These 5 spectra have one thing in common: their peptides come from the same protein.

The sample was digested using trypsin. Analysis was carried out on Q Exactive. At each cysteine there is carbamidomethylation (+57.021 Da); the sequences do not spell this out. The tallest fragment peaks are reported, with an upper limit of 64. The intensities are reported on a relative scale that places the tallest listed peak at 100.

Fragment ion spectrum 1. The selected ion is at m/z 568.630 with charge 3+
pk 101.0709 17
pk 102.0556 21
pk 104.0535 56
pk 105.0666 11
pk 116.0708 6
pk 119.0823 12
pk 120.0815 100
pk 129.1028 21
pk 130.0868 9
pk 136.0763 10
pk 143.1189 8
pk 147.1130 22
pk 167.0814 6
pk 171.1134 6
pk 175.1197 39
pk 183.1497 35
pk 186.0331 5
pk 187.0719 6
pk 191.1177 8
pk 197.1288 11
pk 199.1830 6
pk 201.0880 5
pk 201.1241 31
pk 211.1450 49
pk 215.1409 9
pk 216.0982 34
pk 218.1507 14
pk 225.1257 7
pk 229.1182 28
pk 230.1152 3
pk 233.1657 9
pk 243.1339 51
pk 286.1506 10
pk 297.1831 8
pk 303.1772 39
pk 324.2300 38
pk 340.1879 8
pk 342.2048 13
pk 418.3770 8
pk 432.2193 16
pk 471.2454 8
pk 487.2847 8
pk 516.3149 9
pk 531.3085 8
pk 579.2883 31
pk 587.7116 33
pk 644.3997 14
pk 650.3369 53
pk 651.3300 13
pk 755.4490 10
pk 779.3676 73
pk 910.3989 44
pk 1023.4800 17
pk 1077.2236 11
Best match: IDIEPLLMEAFEQR 99%
Peak assignments: 101.0709 (Q immonium) | 102.0556 (E immonium) | 104.0535 (M immonium) | 120.0815 (F immonium) | 175.1197 (y1) | 183.1497 (int PL-CO) | 201.0880 (int EA) | 201.1241 (a2) | 211.1450 (int PL) | 215.1409 (int IE-CO) | 229.1182 (b2) | 243.1339 (int IE) | 286.1506 (y2-NH3) | 303.1772 (y2) | 324.2300 (int PLL) | 340.1879 (int IEP) | 342.2048 (b3) | 432.2193 (y3) | 471.2454 (b4) | 579.2883 (y4) | 779.3676 (y6) | 910.3989 (y7)

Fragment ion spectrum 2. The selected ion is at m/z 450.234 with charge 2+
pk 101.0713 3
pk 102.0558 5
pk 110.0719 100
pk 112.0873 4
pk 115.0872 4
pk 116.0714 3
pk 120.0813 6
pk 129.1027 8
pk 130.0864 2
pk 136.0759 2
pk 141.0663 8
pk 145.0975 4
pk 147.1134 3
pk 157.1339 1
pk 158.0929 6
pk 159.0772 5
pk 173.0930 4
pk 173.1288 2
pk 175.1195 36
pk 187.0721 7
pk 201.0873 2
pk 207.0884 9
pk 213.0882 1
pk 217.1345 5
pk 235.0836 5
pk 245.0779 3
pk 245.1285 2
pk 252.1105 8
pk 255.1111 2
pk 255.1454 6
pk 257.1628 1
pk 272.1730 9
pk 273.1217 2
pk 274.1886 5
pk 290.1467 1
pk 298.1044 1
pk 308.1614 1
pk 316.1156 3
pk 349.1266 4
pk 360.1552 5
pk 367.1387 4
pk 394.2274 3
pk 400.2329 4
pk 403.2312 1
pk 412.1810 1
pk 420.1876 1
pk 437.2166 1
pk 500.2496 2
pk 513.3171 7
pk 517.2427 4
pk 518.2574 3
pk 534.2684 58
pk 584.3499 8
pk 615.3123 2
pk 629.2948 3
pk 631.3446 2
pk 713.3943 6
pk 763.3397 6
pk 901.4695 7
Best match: ADEALQPR 99%
Peak assignments: 101.0713 (Q immonium) | 102.0558 (E immonium) | 112.0873 (R-NH3 immonium) | 158.0929 (y1-NH3) | 159.0772 (a2) | 175.1195 (y1) | 187.0721 (b2) | 255.1454 (y2-NH3) | 257.1628 (y4^2) | 272.1730 (y2) | 298.1044 (b3-H2O) | 316.1156 (b3) | 400.2329 (y3) | 513.3171 (y4) | 584.3499 (y5) | 713.3943 (y6)
Further peaks fit a co-eluting peptide: HNDPFDR (2+, m/z 450.70): 252.1105 (b2) | 290.1467 (y2) | 367.1387 (b3) | 437.2166 (y3) | 534.2684 (y4) | 763.3397 (y6)

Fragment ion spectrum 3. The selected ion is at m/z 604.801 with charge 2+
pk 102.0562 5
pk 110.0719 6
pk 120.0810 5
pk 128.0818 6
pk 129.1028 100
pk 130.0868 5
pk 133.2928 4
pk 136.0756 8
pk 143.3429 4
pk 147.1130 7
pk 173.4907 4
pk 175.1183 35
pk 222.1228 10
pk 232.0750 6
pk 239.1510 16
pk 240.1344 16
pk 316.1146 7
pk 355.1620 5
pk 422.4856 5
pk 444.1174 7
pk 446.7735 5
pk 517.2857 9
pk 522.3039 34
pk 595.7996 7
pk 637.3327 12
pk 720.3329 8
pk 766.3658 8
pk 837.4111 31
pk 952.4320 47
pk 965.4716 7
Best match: QKDAEDIYAR 99%
Peak assignments: 102.0562 (E immonium) | 136.0756 (Y immonium) | 175.1183 (y1) | 239.1510 (b2-H2O) | 240.1344 (b2-NH3) | 316.1146 (int DAE) | 355.1620 (b3-NH3) | 522.3039 (y4) | 595.7996 (prec-H2O^2) | 637.3327 (y5) | 766.3658 (y6) | 837.4111 (y7) | 952.4320 (y8)

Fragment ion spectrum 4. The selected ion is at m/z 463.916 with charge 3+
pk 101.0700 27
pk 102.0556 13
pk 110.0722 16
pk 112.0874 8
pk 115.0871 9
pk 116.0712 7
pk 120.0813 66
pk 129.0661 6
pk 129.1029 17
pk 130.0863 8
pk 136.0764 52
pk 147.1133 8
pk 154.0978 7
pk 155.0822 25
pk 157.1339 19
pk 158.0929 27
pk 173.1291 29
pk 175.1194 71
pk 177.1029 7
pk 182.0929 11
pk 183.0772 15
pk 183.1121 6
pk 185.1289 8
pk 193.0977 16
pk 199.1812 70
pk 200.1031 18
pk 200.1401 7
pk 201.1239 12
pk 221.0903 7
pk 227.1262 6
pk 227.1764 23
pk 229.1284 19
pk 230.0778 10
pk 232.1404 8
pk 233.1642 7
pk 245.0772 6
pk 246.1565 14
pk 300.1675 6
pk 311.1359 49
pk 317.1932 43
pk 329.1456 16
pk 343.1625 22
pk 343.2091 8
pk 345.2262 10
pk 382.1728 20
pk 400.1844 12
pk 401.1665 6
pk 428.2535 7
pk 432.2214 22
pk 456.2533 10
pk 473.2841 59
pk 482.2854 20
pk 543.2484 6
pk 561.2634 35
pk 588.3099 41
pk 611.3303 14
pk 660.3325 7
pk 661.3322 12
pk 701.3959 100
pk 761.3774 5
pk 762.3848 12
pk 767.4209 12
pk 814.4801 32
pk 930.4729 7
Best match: QAFIYGVEHIGR 99%
Peak assignments: 101.0700 (a1) | 102.0556 (E immonium) | 110.0722 (H immonium) | 112.0874 (R-NH3 immonium) | 120.0813 (F immonium) | 136.0764 (Y immonium) | 158.0929 (y1-NH3) | 175.1194 (y1) | 182.0929 (b2-H2O) | 183.0772 (b2-NH3) | 200.1031 (b2) | 232.1404 (y2) | 345.2262 (y3) | 482.2854 (y4) | 611.3303 (y5) | 762.3848 (b7-NH3) | 767.4209 (y7) | 930.4729 (y8)
Further peaks fit a co-eluting peptide: EAQAIITVEDAAR (3+, m/z 462.91): 246.1565 (y2) | 317.1932 (y3) | 329.1456 (b3) | 400.1844 (b4) | 432.2214 (y4) | 561.2634 (y5) | 660.3325 (y6) | 761.3774 (y7)

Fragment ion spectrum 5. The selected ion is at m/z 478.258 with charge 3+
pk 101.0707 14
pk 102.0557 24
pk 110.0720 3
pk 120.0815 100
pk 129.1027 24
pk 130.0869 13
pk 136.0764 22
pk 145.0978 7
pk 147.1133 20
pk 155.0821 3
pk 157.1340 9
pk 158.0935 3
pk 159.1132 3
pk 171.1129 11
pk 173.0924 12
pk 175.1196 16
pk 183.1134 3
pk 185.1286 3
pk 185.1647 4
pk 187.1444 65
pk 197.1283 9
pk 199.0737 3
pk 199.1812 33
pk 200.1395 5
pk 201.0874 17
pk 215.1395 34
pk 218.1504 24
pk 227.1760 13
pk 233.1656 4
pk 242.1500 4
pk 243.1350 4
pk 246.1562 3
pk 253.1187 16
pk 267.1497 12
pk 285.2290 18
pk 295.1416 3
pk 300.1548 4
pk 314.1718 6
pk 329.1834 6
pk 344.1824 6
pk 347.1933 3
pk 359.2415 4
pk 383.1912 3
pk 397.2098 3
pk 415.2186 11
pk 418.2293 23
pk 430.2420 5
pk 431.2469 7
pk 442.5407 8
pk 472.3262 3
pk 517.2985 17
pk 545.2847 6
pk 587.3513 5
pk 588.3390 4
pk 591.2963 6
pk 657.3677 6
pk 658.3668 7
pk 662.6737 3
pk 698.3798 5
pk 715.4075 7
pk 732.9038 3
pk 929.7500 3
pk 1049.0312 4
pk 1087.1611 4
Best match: TLEAISETAVAEAK 99%
Peak assignments: 102.0557 (E immonium) | 129.1027 (y1-H2O) | 130.0869 (y1-NH3) | 147.1133 (y1) | 187.1444 (a2) | 197.1283 (b2-H2O) | 200.1395 (y2-H2O) | 215.1395 (b2) | 218.1504 (y2) | 242.1500 (int AVA) | 300.1548 (int VAE) | 314.1718 (int LEA) | 329.1834 (y3-H2O) | 344.1824 (b3) | 347.1933 (y3) | 397.2098 (b4-H2O) | 415.2186 (b4) | 418.2293 (y4) | 517.2985 (y5) | 588.3390 (y6)

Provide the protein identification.
Probable tRNA sulfurtransferase (thiI, A0AA87TEW9, Treponema medium).

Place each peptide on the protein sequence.
ADEALQPR (53-60), TLEAISETAVAEAK (83-96), QAFIYGVEHIGR (157-168), QKDAEDIYAR (358-367), IDIEPLLMEAFEQR (368-381).

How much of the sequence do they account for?
58 of 391 residues, which is 15%.